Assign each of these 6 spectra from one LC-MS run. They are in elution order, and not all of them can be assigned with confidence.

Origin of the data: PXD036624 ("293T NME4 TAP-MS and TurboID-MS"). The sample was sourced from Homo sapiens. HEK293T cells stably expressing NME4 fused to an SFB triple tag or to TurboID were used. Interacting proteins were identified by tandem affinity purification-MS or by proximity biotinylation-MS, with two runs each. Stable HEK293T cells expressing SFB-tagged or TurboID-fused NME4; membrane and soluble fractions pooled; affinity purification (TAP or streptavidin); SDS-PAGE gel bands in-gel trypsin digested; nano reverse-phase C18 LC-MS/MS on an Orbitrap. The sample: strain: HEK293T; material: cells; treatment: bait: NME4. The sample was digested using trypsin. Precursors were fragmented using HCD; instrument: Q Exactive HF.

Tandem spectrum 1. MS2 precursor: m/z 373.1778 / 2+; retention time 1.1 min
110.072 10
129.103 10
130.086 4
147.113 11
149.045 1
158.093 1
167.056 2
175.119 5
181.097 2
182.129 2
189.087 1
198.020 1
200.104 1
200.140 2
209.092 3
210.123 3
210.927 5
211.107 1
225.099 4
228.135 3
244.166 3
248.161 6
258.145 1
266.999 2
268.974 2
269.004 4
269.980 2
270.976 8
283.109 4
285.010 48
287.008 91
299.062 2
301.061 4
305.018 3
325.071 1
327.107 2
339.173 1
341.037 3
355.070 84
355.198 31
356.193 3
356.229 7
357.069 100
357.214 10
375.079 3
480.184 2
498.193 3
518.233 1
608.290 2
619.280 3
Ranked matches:
  HSTGDTK	fairly high
Precursor error: +1.1 ppm
Intensity explained: 10%
Identified fragments:
110.072 10 imm H
129.103 10 y1-H2O
130.086 4 y1-NH3
147.113 11 y1
149.045 1 unknown
158.093 1 unknown
167.056 2 unknown
175.119 5 unknown
181.097 2 unknown
182.129 2 unknown
189.087 1 unknown
198.020 1 unknown
200.104 1 unknown
200.140 2 unknown
209.092 3 unknown
210.123 3 unknown
210.927 5 unknown
211.107 1 unknown
225.099 4 b2
228.135 3 unknown
244.166 3 unknown
248.161 6 y2
258.145 1 unknown
266.999 2 unknown
268.974 2 unknown
269.004 4 unknown
269.980 2 unknown
270.976 8 unknown
283.109 4 unknown
285.010 48 unknown
287.008 91 unknown
299.062 2 unknown
301.061 4 unknown
305.018 3 unknown
325.071 1 unknown
327.107 2 unknown
339.173 1 unknown
341.037 3 unknown
355.070 84 unknown
355.198 31 unknown
356.193 3 unknown
356.229 7 unknown
357.069 100 unknown
357.214 10 unknown
375.079 3 unknown
480.184 2 b5-H2O
498.193 3 b5
518.233 1 unknown
608.290 2 y6
619.280 3 unknown

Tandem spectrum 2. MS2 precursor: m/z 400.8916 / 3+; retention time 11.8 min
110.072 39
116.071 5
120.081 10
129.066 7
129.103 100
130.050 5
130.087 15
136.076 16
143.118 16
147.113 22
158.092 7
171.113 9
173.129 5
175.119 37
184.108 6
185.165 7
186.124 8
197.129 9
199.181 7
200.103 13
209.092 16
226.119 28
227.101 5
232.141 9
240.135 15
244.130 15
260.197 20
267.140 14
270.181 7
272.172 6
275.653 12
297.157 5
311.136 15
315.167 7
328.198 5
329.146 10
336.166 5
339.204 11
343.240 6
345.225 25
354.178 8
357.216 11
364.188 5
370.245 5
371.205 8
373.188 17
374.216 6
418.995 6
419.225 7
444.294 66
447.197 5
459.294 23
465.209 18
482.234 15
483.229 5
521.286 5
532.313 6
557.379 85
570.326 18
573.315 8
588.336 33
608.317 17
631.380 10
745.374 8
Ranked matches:
  EKNQLEAQLK	fairly high
Precursor error: +1.6 ppm
Intensity explained: 29%
Identified fragments:
110.072 39 unknown
116.071 5 unknown
120.081 10 unknown
129.066 7 unknown
129.103 100 y1-H2O
130.050 5 unknown
130.087 15 y1-NH3
136.076 16 unknown
143.118 16 unknown
147.113 22 y1
158.092 7 unknown
171.113 9 unknown
173.129 5 unknown
175.119 37 unknown
184.108 6 unknown
185.165 7 unknown
186.124 8 unknown
197.129 9 unknown
199.181 7 unknown
200.103 13 unknown
209.092 16 unknown
226.119 28 unknown
227.101 5 unknown
232.141 9 unknown
240.135 15 b2-H2O
244.130 15 unknown
260.197 20 y2
267.140 14 unknown
270.181 7 unknown
272.172 6 unknown
275.653 12 unknown
297.157 5 unknown
311.136 15 unknown
315.167 7 unknown
328.198 5 unknown
329.146 10 unknown
336.166 5 unknown
339.204 11 unknown
343.240 6 unknown
345.225 25 unknown
354.178 8 b3-H2O
357.216 11 unknown
364.188 5 unknown
370.245 5 y3-H2O
371.205 8 unknown
373.188 17 unknown
374.216 6 unknown
418.995 6 unknown
419.225 7 unknown
444.294 66 unknown
447.197 5 unknown
459.294 23 y4
465.209 18 unknown
482.234 15 b4-H2O
483.229 5 b4-NH3
521.286 5 unknown
532.313 6 unknown
557.379 85 unknown
570.326 18 y5-H2O
573.315 8 unknown
588.336 33 y5
608.317 17 unknown
631.380 10 unknown
745.374 8 unknown

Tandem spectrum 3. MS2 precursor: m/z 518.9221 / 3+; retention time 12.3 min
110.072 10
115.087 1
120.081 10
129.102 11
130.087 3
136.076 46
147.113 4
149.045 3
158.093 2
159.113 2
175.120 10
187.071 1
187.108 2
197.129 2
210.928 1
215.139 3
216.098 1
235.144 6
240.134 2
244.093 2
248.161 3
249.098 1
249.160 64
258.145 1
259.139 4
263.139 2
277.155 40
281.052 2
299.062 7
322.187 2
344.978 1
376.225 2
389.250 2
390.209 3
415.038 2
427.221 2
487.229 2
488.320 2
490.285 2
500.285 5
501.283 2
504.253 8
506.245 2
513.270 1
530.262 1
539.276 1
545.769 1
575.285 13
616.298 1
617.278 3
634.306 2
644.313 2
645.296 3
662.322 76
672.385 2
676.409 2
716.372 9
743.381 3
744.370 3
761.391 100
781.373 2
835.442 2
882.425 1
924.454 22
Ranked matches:
  NTKPMTTFQEETK	fairly high
Precursor error: +3.2 ppm
Intensity explained: 9%
Identified fragments:
110.072 10 unknown
115.087 1 unknown
120.081 10 imm F
129.102 11 y1-H2O
130.087 3 y1-NH3
136.076 46 unknown
147.113 4 y1
149.045 3 unknown
158.093 2 unknown
159.113 2 unknown
175.120 10 unknown
187.071 1 unknown
187.108 2 unknown
197.129 2 unknown
210.928 1 unknown
215.139 3 unknown
216.098 1 b2
235.144 6 unknown
240.134 2 unknown
244.093 2 unknown
248.161 3 y2
249.098 1 unknown
249.160 64 unknown
258.145 1 unknown
259.139 4 unknown
263.139 2 unknown
277.155 40 unknown
281.052 2 unknown
299.062 7 unknown
322.187 2 unknown
344.978 1 unknown
376.225 2 unknown
389.250 2 unknown
390.209 3 unknown
415.038 2 unknown
427.221 2 unknown
487.229 2 unknown
488.320 2 unknown
490.285 2 unknown
500.285 5 unknown
501.283 2 unknown
504.253 8 unknown
506.245 2 y4
513.270 1 unknown
530.262 1 unknown
539.276 1 unknown
545.769 1 unknown
575.285 13 unknown
616.298 1 y5-H2O
617.278 3 y5-NH3
634.306 2 y5
644.313 2 unknown
645.296 3 b11-H2O++
662.322 76 unknown
672.385 2 unknown
676.409 2 unknown
716.372 9 unknown
743.381 3 unknown
744.370 3 unknown
761.391 100 unknown
781.373 2 y6
835.442 2 unknown
882.425 1 y7
924.454 22 unknown
Further peaks fit a co-eluting peptide: IYVSANSGAR/2 at m/z 519.27, with 175.120 (y1), 277.155 (b2), 376.225 (b3), 390.209 (y4), 504.253 (y5), 662.322 (y7), 761.391 (y8), 924.454 (y9)

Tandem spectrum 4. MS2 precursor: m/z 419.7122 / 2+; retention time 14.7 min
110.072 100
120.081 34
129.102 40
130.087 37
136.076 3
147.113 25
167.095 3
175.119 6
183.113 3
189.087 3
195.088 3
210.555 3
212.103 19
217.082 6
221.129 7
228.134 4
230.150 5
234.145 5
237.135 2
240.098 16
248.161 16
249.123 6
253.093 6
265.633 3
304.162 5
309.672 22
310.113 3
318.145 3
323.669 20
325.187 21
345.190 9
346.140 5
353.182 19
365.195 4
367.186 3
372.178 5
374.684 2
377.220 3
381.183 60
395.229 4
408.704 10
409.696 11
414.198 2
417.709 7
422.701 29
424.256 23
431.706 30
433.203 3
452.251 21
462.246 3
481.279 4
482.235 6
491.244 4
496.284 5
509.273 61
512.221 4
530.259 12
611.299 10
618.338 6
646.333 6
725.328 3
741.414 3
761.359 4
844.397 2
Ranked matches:
  INMVSM[Oxidation]K	low
Identified fragments:
110.072 100 unknown
120.081 34 unknown
129.102 40 y1-H2O
130.087 37 y1-NH3
136.076 3 unknown
147.113 25 y1
167.095 3 unknown
175.119 6 unknown
183.113 3 unknown
189.087 3 unknown
195.088 3 unknown
210.555 3 unknown
212.103 19 unknown
217.082 6 unknown
221.129 7 unknown
228.134 4 b2
230.150 5 y2-CH4SO
234.145 5 unknown
237.135 2 unknown
240.098 16 unknown
248.161 16 unknown
249.123 6 unknown
253.093 6 unknown
265.633 3 unknown
304.162 5 unknown
309.672 22 unknown
310.113 3 unknown
318.145 3 unknown
323.669 20 unknown
325.187 21 unknown
345.190 9 unknown
346.140 5 unknown
353.182 19 unknown
365.195 4 unknown
367.186 3 unknown
372.178 5 unknown
374.684 2 unknown
377.220 3 unknown
381.183 60 y3
395.229 4 unknown
408.704 10 unknown
409.696 11 unknown
414.198 2 unknown
417.709 7 unknown
422.701 29 unknown
424.256 23 unknown
431.706 30 unknown
433.203 3 unknown
452.251 21 unknown
462.246 3 y4-H2O
481.279 4 unknown
482.235 6 unknown
491.244 4 unknown
496.284 5 unknown
509.273 61 unknown
512.221 4 unknown
530.259 12 unknown
611.299 10 y5
618.338 6 unknown
646.333 6 unknown
725.328 3 y6
741.414 3 unknown
761.359 4 unknown
844.397 2 unknown

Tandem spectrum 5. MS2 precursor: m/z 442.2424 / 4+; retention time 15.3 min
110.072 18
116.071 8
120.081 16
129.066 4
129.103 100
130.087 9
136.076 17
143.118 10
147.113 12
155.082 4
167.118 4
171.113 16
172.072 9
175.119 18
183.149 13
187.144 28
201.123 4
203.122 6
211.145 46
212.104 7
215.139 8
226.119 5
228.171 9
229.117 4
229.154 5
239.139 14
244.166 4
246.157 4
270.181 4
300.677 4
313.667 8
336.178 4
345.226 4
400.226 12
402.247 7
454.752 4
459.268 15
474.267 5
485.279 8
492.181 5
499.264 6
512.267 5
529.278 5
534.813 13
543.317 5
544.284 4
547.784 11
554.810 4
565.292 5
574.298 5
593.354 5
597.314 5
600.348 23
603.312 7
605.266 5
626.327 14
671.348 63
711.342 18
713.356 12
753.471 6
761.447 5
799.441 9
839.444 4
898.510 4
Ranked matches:
  VKLDSPAGTALSPSGHTK	fairly high
Precursor error: +2.0 ppm
Intensity explained: 34%
Identified fragments:
110.072 18 imm H
116.071 8 y2-NH3++
120.081 16 unknown
129.066 4 unknown
129.103 100 y1-H2O
130.087 9 y1-NH3
136.076 17 unknown
143.118 10 unknown
147.113 12 y1
155.082 4 unknown
167.118 4 unknown
171.113 16 unknown
172.072 9 unknown
175.119 18 unknown
183.149 13 unknown
187.144 28 unknown
201.123 4 unknown
203.122 6 unknown
211.145 46 b2-NH3
212.104 7 unknown
215.139 8 unknown
226.119 5 int(PAG)
228.171 9 b2
229.117 4 unknown
229.154 5 unknown
239.139 14 unknown
244.166 4 unknown
246.157 4 unknown
270.181 4 unknown
300.677 4 unknown
313.667 8 y6++
336.178 4 unknown
345.226 4 unknown
400.226 12 unknown
402.247 7 unknown
454.752 4 unknown
459.268 15 unknown
474.267 5 unknown
485.279 8 unknown
492.181 5 unknown
499.264 6 unknown
512.267 5 unknown
529.278 5 y5
534.813 13 unknown
543.317 5 b5
544.284 4 unknown
547.784 11 unknown
554.810 4 unknown
565.292 5 unknown
574.298 5 unknown
593.354 5 unknown
597.314 5 unknown
600.348 23 unknown
603.312 7 unknown
605.266 5 unknown
626.327 14 y6
671.348 63 unknown
711.342 18 unknown
713.356 12 y7
753.471 6 unknown
761.447 5 unknown
799.441 9 unknown
839.444 4 unknown
898.510 4 unknown

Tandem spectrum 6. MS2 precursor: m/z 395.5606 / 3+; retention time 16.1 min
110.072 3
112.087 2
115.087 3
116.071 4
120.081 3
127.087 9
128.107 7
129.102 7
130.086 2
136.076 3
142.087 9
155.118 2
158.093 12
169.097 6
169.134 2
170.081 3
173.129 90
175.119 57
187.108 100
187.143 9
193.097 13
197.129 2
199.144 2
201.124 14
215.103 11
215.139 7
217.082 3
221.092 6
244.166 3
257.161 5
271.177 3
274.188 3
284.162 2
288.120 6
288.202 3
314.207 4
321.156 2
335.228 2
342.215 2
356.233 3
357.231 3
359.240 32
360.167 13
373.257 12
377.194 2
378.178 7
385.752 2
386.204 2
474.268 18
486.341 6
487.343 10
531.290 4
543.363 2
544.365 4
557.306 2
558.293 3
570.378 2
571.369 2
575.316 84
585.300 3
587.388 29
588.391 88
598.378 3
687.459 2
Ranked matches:
  VTEKAVTSPPR	low
Identified fragments:
110.072 3 unknown
112.087 2 imm R-NH3
115.087 3 unknown
116.071 4 unknown
120.081 3 unknown
127.087 9 unknown
128.107 7 unknown
129.102 7 unknown
130.086 2 unknown
136.076 3 unknown
142.087 9 unknown
155.118 2 unknown
158.093 12 y1-NH3
169.097 6 unknown
169.134 2 unknown
170.081 3 unknown
173.129 90 a2
175.119 57 y1
187.108 100 unknown
187.143 9 unknown
193.097 13 unknown
197.129 2 unknown
199.144 2 unknown
201.124 14 b2
215.103 11 unknown
215.139 7 unknown
217.082 3 unknown
221.092 6 unknown
244.166 3 unknown
257.161 5 unknown
271.177 3 unknown
274.188 3 unknown
284.162 2 unknown
288.120 6 unknown
288.202 3 unknown
314.207 4 unknown
321.156 2 unknown
335.228 2 unknown
342.215 2 unknown
356.233 3 unknown
357.231 3 unknown
359.240 32 unknown
360.167 13 unknown
373.257 12 unknown
377.194 2 unknown
378.178 7 unknown
385.752 2 unknown
386.204 2 unknown
474.268 18 unknown
486.341 6 unknown
487.343 10 unknown
531.290 4 unknown
543.363 2 unknown
544.365 4 unknown
557.306 2 y5
558.293 3 unknown
570.378 2 unknown
571.369 2 unknown
575.316 84 unknown
585.300 3 unknown
587.388 29 unknown
588.391 88 unknown
598.378 3 unknown
687.459 2 unknown